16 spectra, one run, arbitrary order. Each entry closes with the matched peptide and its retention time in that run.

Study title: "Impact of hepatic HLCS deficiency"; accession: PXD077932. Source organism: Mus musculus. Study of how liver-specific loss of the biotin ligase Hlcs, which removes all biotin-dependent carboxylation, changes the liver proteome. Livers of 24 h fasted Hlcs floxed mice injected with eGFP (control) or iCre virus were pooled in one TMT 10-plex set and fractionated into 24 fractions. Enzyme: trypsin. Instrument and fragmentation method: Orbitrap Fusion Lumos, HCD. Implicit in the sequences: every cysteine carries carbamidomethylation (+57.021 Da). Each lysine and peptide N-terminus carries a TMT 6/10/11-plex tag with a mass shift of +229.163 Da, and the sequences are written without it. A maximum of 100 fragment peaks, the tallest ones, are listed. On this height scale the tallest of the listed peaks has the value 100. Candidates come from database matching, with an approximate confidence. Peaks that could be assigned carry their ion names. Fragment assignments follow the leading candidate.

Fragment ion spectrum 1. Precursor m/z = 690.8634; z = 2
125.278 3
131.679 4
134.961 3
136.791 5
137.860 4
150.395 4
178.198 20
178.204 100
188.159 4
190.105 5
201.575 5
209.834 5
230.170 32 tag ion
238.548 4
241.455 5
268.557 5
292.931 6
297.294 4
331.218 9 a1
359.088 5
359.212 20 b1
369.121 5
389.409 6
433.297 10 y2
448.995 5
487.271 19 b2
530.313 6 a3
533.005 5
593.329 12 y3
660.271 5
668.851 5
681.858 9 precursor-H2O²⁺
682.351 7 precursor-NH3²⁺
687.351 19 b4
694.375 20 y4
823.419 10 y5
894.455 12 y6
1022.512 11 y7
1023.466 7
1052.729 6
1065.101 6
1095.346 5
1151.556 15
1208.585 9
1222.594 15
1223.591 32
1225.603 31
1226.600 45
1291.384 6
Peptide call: EQAETCGK - high
Eluted at 21.4 min

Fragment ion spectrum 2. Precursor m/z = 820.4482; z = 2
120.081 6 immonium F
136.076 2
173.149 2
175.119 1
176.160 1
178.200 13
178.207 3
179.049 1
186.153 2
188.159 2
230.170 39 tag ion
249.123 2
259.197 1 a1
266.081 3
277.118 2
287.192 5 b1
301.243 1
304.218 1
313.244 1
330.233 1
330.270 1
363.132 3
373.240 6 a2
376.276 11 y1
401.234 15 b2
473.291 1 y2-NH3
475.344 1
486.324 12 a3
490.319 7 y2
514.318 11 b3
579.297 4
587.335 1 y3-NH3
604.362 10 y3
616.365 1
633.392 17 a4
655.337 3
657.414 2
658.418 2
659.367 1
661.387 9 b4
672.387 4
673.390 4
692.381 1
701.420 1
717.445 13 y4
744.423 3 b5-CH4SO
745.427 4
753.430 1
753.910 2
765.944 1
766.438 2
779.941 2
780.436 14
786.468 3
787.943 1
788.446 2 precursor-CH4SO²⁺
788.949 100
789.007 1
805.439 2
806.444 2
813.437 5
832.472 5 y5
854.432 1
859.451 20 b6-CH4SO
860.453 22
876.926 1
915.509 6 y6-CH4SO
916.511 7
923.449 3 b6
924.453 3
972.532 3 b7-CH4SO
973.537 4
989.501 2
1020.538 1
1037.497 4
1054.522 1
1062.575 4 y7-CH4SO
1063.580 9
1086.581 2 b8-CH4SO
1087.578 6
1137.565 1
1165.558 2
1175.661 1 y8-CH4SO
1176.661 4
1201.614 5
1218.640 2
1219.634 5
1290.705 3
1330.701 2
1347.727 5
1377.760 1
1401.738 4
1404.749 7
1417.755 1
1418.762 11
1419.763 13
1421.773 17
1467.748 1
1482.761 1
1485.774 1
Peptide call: GNLFM[Oxidation]DINNK - high
Eluted at 59.1 min

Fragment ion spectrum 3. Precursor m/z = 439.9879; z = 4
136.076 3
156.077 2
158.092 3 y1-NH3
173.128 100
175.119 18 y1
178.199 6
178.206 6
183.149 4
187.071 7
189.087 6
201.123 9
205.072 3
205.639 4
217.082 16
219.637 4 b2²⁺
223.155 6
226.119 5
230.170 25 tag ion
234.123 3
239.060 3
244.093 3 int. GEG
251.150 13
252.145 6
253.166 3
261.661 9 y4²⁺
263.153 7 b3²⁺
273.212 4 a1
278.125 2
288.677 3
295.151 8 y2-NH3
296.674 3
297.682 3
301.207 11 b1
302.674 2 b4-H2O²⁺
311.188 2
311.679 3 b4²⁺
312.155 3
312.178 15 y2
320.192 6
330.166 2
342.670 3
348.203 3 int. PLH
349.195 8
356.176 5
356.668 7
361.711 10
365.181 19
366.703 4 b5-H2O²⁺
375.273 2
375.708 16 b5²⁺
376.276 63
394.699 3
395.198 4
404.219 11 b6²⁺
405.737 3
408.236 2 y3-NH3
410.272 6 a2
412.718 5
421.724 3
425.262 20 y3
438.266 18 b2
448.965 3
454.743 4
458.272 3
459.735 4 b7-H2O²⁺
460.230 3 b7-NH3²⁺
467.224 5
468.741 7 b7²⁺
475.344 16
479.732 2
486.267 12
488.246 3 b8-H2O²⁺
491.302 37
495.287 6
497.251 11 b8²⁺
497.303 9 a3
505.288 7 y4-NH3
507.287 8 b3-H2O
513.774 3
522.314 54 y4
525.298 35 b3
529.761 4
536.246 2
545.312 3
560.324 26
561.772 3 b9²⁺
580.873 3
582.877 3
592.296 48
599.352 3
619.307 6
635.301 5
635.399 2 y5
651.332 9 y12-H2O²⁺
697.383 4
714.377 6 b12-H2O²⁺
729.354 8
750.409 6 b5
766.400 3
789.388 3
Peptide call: AHSPQGEGEIPLHR - high
Eluted at 28.0 min

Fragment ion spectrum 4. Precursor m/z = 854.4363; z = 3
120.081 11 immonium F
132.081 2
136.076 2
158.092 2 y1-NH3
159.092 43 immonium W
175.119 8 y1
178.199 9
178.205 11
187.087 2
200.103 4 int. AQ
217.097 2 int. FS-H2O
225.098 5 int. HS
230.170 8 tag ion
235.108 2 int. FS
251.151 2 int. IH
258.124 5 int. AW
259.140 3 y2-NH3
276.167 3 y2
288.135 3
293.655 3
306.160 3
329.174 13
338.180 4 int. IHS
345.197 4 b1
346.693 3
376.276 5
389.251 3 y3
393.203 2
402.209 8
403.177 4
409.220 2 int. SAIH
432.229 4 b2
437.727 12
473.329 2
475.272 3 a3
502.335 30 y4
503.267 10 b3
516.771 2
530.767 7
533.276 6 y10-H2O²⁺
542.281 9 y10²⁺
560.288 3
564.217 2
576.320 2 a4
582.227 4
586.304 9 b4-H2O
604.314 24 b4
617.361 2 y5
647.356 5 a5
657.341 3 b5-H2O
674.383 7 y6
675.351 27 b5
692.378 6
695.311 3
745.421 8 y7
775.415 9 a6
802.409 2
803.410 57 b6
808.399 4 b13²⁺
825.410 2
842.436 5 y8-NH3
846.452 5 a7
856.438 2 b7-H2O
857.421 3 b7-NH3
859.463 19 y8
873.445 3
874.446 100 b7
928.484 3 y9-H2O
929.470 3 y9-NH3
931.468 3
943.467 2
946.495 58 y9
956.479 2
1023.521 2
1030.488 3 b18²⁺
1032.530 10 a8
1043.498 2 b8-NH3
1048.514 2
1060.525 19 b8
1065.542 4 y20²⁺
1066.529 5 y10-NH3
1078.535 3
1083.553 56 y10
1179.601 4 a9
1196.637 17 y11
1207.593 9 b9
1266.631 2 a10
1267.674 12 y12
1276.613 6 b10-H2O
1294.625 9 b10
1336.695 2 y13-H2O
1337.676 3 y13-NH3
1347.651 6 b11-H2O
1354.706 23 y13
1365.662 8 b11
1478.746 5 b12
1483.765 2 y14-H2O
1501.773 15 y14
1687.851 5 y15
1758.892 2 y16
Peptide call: DSATAQAWFSAIHSNAGDLLTR - high
Eluted at 68.8 min

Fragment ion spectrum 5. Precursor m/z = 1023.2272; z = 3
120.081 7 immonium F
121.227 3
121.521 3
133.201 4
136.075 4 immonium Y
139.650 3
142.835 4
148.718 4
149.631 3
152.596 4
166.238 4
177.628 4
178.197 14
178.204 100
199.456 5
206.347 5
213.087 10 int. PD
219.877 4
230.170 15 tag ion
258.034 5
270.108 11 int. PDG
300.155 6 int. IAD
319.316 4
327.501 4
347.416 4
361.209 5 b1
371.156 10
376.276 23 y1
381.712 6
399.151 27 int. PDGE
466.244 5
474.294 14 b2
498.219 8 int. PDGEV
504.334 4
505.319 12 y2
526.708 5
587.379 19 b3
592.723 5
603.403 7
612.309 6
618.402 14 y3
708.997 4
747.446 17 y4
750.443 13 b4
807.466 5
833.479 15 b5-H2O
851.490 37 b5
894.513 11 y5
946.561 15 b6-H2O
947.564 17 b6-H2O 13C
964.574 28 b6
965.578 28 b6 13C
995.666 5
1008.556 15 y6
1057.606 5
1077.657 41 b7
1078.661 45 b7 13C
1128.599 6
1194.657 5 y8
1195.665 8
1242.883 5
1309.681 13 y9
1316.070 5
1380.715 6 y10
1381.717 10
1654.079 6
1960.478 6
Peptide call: MLIYTILPDGEVIADSVNFEIEK - high
Eluted at 87.7 min

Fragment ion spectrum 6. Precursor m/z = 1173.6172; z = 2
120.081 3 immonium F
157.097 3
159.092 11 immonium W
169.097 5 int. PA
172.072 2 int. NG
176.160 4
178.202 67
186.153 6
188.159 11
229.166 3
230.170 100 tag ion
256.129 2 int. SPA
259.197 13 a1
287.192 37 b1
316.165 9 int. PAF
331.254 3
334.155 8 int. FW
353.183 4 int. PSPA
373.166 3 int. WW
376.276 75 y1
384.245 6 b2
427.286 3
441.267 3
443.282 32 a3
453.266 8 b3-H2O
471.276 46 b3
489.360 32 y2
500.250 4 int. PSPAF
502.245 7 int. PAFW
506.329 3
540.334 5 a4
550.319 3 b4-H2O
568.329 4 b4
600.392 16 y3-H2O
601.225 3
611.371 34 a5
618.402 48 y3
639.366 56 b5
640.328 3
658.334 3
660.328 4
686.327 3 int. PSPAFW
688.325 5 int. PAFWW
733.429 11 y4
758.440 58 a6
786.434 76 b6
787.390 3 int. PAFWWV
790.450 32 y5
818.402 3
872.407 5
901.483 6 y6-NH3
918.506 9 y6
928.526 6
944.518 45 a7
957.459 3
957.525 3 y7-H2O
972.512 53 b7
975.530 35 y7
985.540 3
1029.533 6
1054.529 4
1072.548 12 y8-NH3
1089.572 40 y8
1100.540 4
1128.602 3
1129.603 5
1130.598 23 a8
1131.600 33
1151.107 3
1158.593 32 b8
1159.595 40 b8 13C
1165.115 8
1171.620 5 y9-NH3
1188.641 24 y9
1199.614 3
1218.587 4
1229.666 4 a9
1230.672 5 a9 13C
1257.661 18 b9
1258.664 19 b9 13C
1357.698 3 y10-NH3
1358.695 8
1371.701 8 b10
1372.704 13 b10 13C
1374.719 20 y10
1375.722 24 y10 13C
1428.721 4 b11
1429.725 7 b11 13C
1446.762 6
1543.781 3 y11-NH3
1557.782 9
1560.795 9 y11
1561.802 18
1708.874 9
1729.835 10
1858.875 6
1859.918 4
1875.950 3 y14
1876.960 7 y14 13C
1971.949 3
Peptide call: GPSPAFWWVNGQGDEIK - high
Eluted at 69.1 min

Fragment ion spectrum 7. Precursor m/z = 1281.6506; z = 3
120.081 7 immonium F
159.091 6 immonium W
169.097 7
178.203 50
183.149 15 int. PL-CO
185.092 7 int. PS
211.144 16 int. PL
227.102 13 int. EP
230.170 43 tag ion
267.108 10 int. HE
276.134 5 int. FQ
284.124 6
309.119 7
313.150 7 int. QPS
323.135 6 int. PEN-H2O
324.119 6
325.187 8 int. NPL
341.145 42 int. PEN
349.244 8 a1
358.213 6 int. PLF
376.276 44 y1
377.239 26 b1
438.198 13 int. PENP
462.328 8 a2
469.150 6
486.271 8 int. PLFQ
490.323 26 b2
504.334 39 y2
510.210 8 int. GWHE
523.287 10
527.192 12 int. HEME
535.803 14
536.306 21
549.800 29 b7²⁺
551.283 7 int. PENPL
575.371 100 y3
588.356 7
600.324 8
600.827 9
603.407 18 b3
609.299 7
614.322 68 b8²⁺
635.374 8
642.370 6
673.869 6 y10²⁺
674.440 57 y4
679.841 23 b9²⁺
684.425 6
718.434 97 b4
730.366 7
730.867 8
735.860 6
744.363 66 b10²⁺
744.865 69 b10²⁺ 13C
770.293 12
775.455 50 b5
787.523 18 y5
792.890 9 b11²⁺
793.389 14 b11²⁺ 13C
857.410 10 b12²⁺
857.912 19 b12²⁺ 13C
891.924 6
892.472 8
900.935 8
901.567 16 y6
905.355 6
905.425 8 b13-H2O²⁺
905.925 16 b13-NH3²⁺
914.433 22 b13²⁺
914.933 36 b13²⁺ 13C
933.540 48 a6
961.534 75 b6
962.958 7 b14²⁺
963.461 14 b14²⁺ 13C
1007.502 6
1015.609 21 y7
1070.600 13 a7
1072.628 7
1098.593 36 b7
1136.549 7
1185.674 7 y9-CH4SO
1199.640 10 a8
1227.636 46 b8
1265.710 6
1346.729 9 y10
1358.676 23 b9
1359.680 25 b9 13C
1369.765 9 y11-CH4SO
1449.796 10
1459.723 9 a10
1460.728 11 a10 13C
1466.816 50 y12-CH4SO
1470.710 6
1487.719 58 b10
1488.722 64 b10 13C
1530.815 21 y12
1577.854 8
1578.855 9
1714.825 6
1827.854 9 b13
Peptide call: FILDGWHEMEPENPLFQPSPSM[Oxidation]NNLVAQK - high
Eluted at 73.7 min

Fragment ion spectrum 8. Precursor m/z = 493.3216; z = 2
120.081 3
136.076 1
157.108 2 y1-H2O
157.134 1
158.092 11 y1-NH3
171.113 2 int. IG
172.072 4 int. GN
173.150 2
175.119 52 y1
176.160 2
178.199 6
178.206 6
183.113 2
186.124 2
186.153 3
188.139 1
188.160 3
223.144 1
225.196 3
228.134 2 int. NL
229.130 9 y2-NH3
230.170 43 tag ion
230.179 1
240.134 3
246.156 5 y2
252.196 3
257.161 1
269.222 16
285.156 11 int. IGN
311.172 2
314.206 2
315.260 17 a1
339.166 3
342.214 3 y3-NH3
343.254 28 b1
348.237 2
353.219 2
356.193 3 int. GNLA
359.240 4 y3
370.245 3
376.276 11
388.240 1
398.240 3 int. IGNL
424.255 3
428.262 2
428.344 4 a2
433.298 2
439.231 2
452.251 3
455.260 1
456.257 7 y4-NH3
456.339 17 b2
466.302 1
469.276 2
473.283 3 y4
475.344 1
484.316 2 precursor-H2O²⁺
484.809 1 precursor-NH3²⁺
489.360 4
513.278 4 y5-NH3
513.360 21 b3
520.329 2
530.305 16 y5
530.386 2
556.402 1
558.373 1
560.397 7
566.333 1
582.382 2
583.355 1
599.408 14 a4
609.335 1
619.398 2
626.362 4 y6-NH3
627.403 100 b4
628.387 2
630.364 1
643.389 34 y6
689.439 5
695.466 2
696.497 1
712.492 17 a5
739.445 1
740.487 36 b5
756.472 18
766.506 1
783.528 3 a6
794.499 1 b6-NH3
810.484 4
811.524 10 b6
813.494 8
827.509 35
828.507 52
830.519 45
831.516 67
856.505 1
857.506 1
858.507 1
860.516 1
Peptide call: LIGNLAR - high
Eluted at 50.5 min

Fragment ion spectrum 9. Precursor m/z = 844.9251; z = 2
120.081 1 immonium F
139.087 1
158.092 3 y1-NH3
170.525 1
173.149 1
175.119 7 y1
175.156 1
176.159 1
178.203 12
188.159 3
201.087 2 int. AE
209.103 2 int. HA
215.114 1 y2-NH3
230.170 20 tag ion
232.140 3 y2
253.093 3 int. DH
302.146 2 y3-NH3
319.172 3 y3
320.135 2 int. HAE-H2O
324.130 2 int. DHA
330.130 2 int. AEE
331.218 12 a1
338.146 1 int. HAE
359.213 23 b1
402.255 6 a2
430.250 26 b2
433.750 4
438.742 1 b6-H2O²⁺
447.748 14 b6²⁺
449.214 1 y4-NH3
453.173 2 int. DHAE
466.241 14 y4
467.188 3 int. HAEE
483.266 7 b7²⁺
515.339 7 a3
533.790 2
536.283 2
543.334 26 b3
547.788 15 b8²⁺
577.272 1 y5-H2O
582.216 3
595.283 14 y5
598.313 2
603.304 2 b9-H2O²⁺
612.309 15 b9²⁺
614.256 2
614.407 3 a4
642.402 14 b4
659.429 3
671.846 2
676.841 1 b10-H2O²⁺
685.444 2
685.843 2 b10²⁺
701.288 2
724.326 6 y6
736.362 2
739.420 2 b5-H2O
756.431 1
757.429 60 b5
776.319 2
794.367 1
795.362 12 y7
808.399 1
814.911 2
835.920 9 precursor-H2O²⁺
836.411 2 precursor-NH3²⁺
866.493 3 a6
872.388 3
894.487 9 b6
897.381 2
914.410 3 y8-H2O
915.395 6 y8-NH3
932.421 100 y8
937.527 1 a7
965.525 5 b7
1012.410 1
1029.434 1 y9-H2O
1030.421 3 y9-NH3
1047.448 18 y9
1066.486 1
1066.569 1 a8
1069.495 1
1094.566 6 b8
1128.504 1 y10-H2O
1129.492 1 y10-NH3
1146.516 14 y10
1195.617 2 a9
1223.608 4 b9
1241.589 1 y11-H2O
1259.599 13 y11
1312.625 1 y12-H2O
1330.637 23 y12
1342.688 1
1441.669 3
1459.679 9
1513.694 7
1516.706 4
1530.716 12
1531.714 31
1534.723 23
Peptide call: EALVDHAEEFSGR - high
Eluted at 50.3 min

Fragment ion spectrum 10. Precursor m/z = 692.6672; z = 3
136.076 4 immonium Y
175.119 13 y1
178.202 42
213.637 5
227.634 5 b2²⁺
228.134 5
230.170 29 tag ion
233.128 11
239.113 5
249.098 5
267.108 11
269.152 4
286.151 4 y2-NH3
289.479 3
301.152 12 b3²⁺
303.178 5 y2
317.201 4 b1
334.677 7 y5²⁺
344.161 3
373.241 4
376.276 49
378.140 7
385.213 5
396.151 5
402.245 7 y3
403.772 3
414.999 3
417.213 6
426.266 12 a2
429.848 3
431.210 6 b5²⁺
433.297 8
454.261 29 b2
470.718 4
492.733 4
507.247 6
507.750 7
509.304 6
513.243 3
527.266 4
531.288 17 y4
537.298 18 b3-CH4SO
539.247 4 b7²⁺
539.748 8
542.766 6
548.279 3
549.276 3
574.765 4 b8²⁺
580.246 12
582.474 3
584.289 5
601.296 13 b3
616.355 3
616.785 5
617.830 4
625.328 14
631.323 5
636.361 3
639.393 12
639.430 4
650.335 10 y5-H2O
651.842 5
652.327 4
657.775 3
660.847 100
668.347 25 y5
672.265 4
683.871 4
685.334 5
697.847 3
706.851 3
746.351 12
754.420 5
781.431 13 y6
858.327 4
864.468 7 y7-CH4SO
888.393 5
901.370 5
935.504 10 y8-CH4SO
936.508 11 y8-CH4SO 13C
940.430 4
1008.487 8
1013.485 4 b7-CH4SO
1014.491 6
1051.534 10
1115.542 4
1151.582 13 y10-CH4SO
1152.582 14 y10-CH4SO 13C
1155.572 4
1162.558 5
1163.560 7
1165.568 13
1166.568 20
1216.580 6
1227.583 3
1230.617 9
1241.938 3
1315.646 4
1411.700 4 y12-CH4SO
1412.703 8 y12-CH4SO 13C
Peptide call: SHM[Oxidation]PYTDAM[Oxidation]IHEVQR - high
Apparently also in the isolation window: GAGTDDHTLIR (2+, m/z 692.87): 631.323 (b5); 639.393 (y5); 746.351 (b6); 754.420 (y6)
Eluted at 28.0 min

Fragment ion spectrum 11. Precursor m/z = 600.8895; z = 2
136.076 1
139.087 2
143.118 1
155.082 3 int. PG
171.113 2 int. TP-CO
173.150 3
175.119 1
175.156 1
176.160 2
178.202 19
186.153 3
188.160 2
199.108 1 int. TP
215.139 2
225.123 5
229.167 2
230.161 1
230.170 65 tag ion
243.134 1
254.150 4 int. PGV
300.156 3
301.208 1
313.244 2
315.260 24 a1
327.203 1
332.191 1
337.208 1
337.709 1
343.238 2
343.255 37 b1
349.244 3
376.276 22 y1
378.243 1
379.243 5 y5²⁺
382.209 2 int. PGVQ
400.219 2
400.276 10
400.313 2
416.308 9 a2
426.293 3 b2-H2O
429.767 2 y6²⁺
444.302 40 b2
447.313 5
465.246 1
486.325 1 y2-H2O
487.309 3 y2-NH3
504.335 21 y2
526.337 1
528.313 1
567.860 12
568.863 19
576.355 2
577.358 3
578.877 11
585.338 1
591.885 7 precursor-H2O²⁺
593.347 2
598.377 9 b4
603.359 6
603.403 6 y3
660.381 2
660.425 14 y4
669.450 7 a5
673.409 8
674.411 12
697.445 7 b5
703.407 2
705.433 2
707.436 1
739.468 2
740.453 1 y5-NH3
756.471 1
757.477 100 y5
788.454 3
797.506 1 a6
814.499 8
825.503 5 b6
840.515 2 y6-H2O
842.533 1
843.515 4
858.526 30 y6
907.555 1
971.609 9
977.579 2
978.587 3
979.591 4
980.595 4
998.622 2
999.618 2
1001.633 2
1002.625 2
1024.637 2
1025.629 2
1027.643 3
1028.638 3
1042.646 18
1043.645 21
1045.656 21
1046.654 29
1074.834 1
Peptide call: LTPGVQK - high
Eluted at 40.0 min

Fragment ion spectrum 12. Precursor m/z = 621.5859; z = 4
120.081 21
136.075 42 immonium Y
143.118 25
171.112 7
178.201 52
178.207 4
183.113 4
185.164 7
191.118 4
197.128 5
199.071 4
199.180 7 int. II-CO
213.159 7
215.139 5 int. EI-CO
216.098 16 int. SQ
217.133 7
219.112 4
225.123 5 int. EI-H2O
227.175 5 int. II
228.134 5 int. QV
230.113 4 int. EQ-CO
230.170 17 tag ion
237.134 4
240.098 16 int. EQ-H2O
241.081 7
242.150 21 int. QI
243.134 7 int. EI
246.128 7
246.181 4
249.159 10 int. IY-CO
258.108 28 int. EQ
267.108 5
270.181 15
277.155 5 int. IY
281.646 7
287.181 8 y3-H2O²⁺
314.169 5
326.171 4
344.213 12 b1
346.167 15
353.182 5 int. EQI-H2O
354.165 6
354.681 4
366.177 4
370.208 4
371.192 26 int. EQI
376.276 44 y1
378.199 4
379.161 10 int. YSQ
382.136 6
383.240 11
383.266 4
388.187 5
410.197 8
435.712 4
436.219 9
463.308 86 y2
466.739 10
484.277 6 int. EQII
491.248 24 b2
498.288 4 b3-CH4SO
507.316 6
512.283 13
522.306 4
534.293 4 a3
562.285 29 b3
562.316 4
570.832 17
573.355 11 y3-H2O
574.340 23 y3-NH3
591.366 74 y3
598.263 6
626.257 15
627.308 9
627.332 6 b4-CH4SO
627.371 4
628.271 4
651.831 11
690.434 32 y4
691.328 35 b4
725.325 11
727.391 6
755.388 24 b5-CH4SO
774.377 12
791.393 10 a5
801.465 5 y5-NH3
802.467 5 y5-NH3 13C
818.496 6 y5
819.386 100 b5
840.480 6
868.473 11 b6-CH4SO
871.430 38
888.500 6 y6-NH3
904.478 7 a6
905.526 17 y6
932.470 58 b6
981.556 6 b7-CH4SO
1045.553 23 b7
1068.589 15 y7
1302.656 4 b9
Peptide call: NM[Oxidation]AEQIIQEIYSQVQSK - high
Eluted at 77.2 min

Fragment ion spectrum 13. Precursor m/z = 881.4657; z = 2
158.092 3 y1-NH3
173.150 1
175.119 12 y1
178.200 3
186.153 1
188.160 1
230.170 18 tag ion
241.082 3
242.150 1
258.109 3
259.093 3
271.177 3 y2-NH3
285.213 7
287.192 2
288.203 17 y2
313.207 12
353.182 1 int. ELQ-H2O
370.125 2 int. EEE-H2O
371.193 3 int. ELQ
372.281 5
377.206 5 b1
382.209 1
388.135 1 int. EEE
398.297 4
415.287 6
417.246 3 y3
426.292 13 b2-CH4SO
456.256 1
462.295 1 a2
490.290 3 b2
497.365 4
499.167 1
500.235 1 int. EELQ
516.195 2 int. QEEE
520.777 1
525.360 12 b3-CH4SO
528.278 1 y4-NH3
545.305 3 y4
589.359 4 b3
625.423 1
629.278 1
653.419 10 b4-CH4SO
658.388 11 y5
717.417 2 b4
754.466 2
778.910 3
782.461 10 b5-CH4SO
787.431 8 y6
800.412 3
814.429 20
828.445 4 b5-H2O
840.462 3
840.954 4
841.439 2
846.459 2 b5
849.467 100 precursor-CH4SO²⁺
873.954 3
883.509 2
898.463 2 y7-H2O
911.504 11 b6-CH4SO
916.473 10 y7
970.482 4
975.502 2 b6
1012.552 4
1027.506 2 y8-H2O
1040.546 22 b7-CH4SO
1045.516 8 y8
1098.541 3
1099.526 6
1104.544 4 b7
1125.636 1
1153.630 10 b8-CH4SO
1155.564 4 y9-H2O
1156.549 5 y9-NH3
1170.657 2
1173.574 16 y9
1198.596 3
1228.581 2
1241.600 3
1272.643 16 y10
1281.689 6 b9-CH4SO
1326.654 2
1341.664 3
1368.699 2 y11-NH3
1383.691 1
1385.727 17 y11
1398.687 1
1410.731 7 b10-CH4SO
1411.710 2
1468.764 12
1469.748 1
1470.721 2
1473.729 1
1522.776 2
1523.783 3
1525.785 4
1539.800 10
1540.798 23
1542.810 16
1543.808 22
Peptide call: M[Oxidation]LVQEEELQEIR - high
Eluted at 55.5 min

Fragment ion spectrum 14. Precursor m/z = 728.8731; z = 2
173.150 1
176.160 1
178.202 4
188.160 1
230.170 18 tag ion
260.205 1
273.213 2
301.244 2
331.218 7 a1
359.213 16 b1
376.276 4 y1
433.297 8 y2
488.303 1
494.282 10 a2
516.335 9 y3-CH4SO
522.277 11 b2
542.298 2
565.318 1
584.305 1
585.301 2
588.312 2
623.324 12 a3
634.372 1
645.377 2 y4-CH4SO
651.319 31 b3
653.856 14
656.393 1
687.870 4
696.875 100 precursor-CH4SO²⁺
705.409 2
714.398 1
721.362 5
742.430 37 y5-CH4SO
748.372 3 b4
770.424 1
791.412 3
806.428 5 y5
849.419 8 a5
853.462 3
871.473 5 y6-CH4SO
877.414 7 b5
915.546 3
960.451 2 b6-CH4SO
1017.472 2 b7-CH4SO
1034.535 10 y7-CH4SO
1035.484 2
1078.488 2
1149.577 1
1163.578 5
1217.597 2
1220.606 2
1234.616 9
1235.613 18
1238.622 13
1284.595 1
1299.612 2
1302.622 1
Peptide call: EYEPEM[Oxidation]GK - high
Eluted at 31.4 min

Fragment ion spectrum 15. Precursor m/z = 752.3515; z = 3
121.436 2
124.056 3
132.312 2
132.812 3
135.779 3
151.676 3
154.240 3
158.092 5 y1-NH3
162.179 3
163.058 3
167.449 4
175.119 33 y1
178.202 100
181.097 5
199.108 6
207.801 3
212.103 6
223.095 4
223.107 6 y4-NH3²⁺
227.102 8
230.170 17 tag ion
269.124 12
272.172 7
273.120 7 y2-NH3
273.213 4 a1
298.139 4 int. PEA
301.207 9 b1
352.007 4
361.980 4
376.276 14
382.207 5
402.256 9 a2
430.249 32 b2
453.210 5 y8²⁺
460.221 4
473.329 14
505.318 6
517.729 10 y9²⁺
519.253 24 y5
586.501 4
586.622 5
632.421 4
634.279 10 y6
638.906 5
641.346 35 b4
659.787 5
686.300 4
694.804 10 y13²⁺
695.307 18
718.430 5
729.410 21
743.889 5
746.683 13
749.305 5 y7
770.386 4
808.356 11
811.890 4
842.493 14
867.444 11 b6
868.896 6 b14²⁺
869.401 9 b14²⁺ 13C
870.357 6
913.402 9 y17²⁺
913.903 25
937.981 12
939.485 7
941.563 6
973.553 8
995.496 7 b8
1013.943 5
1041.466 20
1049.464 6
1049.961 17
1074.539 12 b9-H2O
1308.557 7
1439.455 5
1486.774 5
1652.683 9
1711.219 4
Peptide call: AEPNPEAGPEERDDGATDR - high
Eluted at 26.1 min

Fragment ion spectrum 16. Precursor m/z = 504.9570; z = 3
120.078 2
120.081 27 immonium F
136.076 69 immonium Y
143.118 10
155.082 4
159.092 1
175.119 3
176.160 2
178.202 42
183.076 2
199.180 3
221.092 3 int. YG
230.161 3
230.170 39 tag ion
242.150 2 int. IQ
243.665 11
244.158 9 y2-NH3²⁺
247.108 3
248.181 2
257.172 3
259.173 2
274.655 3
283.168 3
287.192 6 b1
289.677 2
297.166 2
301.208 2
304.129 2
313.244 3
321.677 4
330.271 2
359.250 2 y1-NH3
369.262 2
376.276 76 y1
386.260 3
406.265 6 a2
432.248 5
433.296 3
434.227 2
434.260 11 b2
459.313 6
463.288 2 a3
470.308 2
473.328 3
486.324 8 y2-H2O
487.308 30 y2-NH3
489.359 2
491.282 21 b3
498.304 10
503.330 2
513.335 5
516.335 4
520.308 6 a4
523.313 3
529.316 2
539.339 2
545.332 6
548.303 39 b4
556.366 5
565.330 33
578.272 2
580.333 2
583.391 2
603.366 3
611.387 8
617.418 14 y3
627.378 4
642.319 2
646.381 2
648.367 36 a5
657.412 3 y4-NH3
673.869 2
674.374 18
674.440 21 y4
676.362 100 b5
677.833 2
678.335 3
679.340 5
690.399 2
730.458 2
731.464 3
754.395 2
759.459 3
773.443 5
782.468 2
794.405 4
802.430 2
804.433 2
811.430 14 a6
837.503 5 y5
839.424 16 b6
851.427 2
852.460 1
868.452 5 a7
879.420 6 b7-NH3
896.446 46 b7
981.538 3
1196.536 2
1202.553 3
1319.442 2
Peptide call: GFGGQYGIQK - high
Eluted at 52.9 min